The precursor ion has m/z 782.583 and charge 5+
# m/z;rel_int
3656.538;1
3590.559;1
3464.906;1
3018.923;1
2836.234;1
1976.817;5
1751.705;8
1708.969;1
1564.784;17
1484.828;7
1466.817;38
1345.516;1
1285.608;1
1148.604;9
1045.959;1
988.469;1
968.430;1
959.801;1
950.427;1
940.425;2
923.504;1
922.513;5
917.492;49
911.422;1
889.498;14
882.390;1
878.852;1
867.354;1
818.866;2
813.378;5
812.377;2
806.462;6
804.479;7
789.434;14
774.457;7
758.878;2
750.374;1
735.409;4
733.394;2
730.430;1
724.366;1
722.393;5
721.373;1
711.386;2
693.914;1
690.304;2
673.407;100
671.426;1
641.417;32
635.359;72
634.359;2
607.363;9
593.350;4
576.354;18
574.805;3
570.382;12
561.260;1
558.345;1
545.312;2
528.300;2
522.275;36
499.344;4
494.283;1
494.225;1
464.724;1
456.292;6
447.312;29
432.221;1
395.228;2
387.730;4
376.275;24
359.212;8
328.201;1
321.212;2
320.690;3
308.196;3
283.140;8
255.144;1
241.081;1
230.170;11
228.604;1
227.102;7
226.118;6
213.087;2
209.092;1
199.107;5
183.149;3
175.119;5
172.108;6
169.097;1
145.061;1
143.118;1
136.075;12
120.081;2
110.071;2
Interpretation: (tmt)-EYIPGQPPLS(ph)QSSDSSPTRNSEPAGLETPEAK(tmt) selected as M+1
Probability correct: 35%
Also possible: (tmt)-EYIPGQPPLSQSSDSS(ph)PTRNSEPAGLETPEAK(tmt) selected as M+1, probability 20%; (tmt)-EYIPGQPPLSQSSDSSPTRNS(ph)EPAGLETPEAK(tmt) selected as M+1, probability 5%; (tmt)-EYIPGQPPLSQSS(ph)DSSPTRNSEPAGLETPEAK(tmt) selected as M+1, probability 5%; another sequence or form, probability 35%
Precursor neutral mass: 3907.879 Da (M+1 peak)
Assignments for the first candidate: 136.08: immonium Y | 169.10: internal-PA | 199.11: internal-PT | 209.09: internal-EP-H2O | 226.12: internal-QP | 227.10: internal-EP | 230.17: tag ion | 283.14: internal-PGQ | 308.20: internal-PPL | 328.20: y4-H2O²⁺ | 359.21: b1 | 376.28: y1 | 387.73: y5²⁺ | 447.31: y2 | 494.28: a2 | 522.28: b2 | 528.30: y8-H2O²⁺ | 558.35: y3-H2O | 576.35: y3 | 607.36: a3 | 635.36: b3 | 673.41: y4 | 774.46: y5 | 789.43: b5 | 889.50: a6 | 917.49: b6

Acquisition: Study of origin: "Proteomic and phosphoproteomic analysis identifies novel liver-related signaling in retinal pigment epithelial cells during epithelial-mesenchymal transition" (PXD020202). Source species: Homo sapiens. Sample details: strain: hiPSC-derived retinal pigment epithelium (from IMR-90 fibroblast iPSCs); material: cells. enzyme=trypsin. Source instrument: Q Exactive. Note that fragments of known charge are reported as if singly charged.